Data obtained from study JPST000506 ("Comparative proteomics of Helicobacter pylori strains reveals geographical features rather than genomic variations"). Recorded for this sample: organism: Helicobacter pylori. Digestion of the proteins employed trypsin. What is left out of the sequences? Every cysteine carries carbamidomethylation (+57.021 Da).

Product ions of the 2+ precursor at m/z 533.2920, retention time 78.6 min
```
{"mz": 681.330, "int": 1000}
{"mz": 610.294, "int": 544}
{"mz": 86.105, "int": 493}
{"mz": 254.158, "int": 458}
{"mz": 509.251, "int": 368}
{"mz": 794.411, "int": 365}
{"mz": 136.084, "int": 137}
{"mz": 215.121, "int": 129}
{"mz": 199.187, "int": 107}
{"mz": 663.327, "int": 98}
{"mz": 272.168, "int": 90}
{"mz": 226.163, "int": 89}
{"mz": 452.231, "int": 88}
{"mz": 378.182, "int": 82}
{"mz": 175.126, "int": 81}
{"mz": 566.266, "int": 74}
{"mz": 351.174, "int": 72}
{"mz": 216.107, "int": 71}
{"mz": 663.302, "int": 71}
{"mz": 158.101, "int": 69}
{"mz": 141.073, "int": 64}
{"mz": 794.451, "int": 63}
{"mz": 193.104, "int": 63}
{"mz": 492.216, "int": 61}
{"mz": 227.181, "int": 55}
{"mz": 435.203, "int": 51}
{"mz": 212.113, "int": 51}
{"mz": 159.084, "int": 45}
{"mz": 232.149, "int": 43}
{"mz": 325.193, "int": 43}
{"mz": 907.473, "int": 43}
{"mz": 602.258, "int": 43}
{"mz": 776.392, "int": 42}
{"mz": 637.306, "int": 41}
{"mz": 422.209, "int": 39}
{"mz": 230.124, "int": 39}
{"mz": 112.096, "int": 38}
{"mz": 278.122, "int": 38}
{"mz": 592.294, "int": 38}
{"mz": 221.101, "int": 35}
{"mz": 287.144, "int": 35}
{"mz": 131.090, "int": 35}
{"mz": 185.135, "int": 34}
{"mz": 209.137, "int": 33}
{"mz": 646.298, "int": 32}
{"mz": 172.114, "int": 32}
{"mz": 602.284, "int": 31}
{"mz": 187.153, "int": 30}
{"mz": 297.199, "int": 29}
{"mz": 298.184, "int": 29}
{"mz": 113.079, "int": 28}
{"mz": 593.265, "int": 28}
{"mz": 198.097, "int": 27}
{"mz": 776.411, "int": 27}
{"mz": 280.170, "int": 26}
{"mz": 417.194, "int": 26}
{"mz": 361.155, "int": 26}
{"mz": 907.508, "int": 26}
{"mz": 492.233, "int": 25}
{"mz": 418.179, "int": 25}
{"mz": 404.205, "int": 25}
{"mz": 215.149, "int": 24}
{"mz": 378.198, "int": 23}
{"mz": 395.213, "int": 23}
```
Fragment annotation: {"452.23": "y4", "509.25": "y5 +G", "610.29": "y6 +T", "681.33": "y7 +A", "794.41": "y8 +L", "907.51": "y9 +L", "378.18": "y3-NH3", "435.20": "y4-NH3", "492.22": "y5-NH3", "592.29": "y6-H2O", "593.27": "y6-NH3", "663.33": "y7-H2O", "776.41": "y8-H2O"}
Possible peptides:
1. GTLLATGGYGR [99%]
Mods: none; Molecular formula: C46H76N14O15; Calculated mass: 1064.5615 Da; Error: +7.5 ppm; Backbone bonds with an ion: 6 of 10; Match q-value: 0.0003; Protein match: Fumarate reductase flavoprotein subunit (frdA, O06913); Position in protein: 211-221; Order taken from the database: G1-T2, G8-R11